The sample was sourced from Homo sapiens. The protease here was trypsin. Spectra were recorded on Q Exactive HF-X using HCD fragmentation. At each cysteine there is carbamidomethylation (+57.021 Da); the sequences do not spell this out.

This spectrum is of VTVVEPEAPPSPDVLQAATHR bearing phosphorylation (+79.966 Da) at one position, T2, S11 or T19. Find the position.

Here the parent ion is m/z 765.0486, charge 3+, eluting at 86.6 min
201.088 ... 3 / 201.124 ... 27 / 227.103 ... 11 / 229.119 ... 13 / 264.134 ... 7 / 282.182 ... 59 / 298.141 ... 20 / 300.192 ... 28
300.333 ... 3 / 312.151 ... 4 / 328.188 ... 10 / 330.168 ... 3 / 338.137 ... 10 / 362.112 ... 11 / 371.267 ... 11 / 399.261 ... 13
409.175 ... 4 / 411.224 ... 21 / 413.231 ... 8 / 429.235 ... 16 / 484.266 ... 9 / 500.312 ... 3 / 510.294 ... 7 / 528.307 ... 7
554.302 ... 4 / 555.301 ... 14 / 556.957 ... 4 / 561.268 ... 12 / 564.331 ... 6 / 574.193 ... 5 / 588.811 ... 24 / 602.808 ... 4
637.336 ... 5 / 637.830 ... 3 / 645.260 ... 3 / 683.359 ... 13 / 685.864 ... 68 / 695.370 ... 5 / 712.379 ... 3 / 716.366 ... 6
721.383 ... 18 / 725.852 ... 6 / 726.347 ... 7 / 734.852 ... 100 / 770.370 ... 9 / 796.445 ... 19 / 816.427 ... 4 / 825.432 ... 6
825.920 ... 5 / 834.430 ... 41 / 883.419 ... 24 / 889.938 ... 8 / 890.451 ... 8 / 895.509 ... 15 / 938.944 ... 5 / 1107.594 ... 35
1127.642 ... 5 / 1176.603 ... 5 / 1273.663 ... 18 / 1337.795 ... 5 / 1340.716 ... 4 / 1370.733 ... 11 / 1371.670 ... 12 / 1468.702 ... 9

The modified residue is S11: VTVVEPEAPPS(+79.97)PDVLQAATHR. The assignment to S11 agrees with y7 at 796.445, y8 at 895.509 and y10 at 1107.594, while the assignment to T19 does not. Looking at b2 at 201.124, b3 at 300.192 and y13++ at 734.852, the match is with S11, not with T2.

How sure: 99%
Ions assigned: 413.231 y3 | 484.266 y4 | 555.301 y5 | 683.359 y6 | 796.445 y7 | 895.509 y8 | 1107.594 y10 | 554.302 y10++ | 1468.702 y13 | 734.852 y13++ | 770.370 y14++ | 883.419 y16++ | 201.124 b2 | 300.192 b3 | 399.261 b4 | 528.307 b5 | 825.432 b8 | 1176.603 y11-H3PO4 | 588.811 y11-H3PO4++ | 1273.663 y12-H3PO4 | 637.336 y12-H3PO4++ | 1370.733 y13-H3PO4 | 685.864 y13-H3PO4++ | 725.852 y13-H2O++ | 726.347 y13-NH3++ | 721.383 y14-H3PO4++ | 834.430 y16-H3PO4++ | 938.944 y17-H2O++ | 282.182 b3-H2O | 510.294 b5-H2O | 371.267 a4 | 500.312 a5 | 201.088 internal EA | 227.103 internal EP | 229.119 internal VE | 298.141 internal PEA | 328.188 internal VVE | 362.112 internal PPS(+79.97) | 429.235 internal TVVE | 574.193 internal PPS(+79.97)PD